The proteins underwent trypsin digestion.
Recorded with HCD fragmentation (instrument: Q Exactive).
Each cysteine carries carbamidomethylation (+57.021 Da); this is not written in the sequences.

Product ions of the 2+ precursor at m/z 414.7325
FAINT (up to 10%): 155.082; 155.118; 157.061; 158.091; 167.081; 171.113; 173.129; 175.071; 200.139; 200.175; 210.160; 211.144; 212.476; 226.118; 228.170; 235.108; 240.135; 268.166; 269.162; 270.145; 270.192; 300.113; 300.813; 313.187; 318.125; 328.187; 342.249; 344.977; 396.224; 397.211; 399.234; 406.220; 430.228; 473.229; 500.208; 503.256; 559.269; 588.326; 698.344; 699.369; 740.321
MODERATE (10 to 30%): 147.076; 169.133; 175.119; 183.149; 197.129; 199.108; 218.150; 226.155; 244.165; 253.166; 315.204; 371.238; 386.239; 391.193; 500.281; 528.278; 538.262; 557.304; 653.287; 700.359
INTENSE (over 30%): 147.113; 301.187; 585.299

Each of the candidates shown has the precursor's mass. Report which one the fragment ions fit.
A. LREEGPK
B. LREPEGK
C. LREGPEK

The answer is A.

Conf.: good
Assigned peaks: 147.113 y1, 226.155 y2-H2O, 244.165 y2, 253.166 b2-NH3, 270.192 b2, 301.187 y3, 371.238 a3, 399.234 b3, 406.220 parent-NH3^2, 430.228 y4, 500.281 a4, 528.278 b4, 557.304 a5, 559.269 y5, 585.299 b5, 698.344 y6-NH3